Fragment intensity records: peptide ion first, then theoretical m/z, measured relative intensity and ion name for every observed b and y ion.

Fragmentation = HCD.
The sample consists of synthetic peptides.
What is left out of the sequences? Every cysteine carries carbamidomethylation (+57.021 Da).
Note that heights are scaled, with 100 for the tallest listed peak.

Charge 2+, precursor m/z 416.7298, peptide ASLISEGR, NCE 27
159.076: 10.0 <b2>
175.119: 2.0 <y1>
232.140: 11.0 <y2>
272.160: 12.0 <b3>
281.153: 2.0 <y5²⁺>
337.695: 3.0 <y6²⁺>
361.183: 7.0 <y3>
385.245: 1.0 <b4>
448.215: 100.0 <y4>
561.299: 74.0 <y5>
674.383: 25.0 <y6>
761.415: 6.0 <y7>

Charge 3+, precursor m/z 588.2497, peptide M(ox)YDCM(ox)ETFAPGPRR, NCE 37
175.119: 93.0 <y1>
291.677: 76.8 <y5²⁺>
311.106: 30.2 <b2>
327.196: 34.9 <y6²⁺>
400.730: 51.2 <y7²⁺>
426.133: 23.3 <b3>
428.273: 7.0 <y3>
451.254: 100.0 <y8²⁺>
485.294: 7.0 <y4>
515.775: 86.0 <y9²⁺>
582.347: 74.4 <y5>
589.293: 20.9 <y10²⁺>
653.384: 18.6 <y6>
669.308: 58.2 <y11²⁺>
726.822: 39.5 <y12²⁺>
800.453: 11.6 <y7>
808.353: 11.6 <y13²⁺>
901.500: 14.0 <y8>
1030.543: 7.0 <y9>

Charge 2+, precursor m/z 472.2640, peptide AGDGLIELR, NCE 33
129.066: 20.0 <b2>
175.119: 16.0 <y1>
244.093: 13.0 <b3>
288.203: 38.0 <y2>
301.114: 11.0 <b4>
414.198: 3.0 <b5>
417.246: 41.0 <y3>
530.330: 100.0 <y4>
643.414: 18.0 <y5>
700.435: 55.0 <y6>
815.462: 30.0 <y7>
872.484: 27.0 <y8>

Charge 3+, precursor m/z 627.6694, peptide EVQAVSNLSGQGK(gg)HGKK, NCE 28
147.113: 1.0 <y1>
229.118: 8.0 <b2>
332.229: 2.0 <y3>
357.177: 6.0 <b3>
428.214: 5.0 <b4>
469.288: 2.0 <y4>
477.267: 2.0 <y8²⁺>
520.783: 5.0 <y9²⁺>
527.282: 2.0 <b5>
577.325: 4.0 <y10²⁺>
634.347: 14.0 <y11²⁺>
677.863: 100.0 <y12²⁺>
727.397: 58.0 <y13²⁺>
762.916: 80.0 <y14²⁺>
768.448: 2.0 <y6>
826.945: 51.0 <y15²⁺>
953.528: 3.0 <y8>
1040.560: 4.0 <y9>

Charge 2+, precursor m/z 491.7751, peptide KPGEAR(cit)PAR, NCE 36
175.119: 41.0 <y1>
226.155: 22.0 <b2>
343.209: 44.0 <y3>
427.728: 43.0 <y8²⁺>
483.256: 50.0 <b5>
571.331: 19.0 <y5>
757.395: 74.0 <y7>
854.448: 100.0 <y8>

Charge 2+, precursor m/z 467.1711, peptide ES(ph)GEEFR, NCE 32
175.119: 55.0 <y1>
322.187: 100.0 <y2>
451.230: 99.0 <y3>
580.273: 25.0 <y4>
637.294: 25.0 <y5>
804.292: 2.0 <y6>

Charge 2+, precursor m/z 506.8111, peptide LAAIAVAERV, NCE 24
185.128: 37.0 <b2>
256.166: 50.0 <b3>
274.187: 2.0 <y2>
322.690: 1.0 <y6²⁺>
369.250: 17.0 <b4>
379.232: 3.0 <y7²⁺>
403.230: 8.0 <y3>
414.751: 4.0 <y8²⁺>
440.287: 11.0 <b5>
448.272: 6.0 <b9²⁺>
474.267: 30.0 <y4>
539.355: 6.0 <b6>
573.336: 44.0 <y5>
644.373: 100.0 <y6>
757.457: 28.0 <y7>
828.494: 46.0 <y8>
899.531: 11.0 <y9>

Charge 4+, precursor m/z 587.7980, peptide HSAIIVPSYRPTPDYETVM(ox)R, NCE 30
175.119: 5.0 <y1>
225.098: 14.0 <b2>
296.135: 9.0 <b3>
322.154: 7.0 <y2>
409.219: 50.0 <b4>
421.223: 9.0 <y3>
513.732: 3.0 <y8²⁺>
522.303: 93.0 <b5>
576.607: 23.0 <y14³⁺>
621.372: 27.0 <b6>
651.313: 12.0 <y5>
661.864: 3.0 <b12²⁺>
767.904: 24.0 <b14²⁺>
772.364: 5.0 <y12²⁺>
814.376: 10.0 <y6>
815.880: 18.0 <y13²⁺>
849.436: 9.0 <b15²⁺>
864.406: 100.0 <y14²⁺>
913.957: 4.0 <b16²⁺>
929.403: 3.0 <y7>